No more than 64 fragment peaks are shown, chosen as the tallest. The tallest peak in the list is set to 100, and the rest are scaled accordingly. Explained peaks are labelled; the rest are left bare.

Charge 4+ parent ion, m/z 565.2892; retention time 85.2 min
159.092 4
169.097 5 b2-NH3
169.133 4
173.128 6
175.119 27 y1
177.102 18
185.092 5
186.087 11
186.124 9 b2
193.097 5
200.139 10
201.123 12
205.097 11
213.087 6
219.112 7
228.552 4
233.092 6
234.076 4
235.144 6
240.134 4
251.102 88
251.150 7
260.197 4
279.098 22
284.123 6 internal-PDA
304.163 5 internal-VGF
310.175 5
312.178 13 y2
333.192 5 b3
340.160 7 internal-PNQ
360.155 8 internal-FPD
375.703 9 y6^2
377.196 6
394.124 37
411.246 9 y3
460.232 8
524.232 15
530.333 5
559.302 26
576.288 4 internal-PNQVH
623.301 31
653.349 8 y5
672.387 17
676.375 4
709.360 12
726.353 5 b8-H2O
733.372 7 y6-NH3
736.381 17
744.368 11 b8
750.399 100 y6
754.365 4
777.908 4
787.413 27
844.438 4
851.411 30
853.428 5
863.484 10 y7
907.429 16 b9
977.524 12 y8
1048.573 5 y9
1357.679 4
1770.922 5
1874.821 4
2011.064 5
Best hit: GKFPDAAGYVGFANLPNQVHR
Conf.: 90%
Modified residues: none
Source protein: Zgc:63587 (zgc:63587, A0A8P4GD40)
Position in protein: 8-28
Precursor neutral mass: 2257.128 Da
Probable second peptide in the scan: DYDIVM(ox)AMR, 2+, precursor 565.25. Ions: b2 279.098, y3 377.196, b3 394.124, y4 524.232, y5 623.301, y6 736.381, y7 851.411

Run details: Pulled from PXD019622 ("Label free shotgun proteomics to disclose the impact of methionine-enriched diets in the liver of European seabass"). Sample origin: Dicentrarchus labrax. Experimental condition: material: liver; time: 85 days of feeding. The proteins had been digested by trypsin. Which instrument? Q Exactive.